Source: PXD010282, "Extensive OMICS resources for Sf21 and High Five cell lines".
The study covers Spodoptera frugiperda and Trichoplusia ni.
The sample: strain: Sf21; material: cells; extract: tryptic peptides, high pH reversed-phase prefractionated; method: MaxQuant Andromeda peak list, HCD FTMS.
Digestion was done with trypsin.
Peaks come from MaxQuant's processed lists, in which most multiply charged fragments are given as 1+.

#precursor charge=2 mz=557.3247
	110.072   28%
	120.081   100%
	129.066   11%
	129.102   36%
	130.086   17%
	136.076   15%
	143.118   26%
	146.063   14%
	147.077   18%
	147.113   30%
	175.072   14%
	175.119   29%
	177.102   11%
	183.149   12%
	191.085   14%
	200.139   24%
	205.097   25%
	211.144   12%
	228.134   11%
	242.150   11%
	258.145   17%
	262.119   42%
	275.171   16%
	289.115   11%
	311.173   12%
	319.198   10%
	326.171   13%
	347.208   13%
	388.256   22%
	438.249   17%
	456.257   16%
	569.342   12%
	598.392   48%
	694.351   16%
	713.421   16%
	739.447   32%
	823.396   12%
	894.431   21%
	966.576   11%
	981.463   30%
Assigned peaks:
147.11	y1 +K
319.20	y3 +TA
456.26	y4 +H
569.34	y5 +I
739.45	y7 +GI
966.58	y10 +GGI
205.10	b2 +FG
262.12	b3 +G
129.10	y1-H2O
130.09	y1-NH3
200.14	y2-H2O
438.25	y4-H2O
177.10	a2
228.13	internal GGI
110.07	imm. H
120.08	imm. F
First choice: FGGIGIIHTAK
Assignment confidence: 99%
PTMs: none; Elemental formula: C52H84N14O13; Calculated mass: 1112.6342 Da; Error: +0.6 ppm; Backbone bonds with an ion: 8 of 10; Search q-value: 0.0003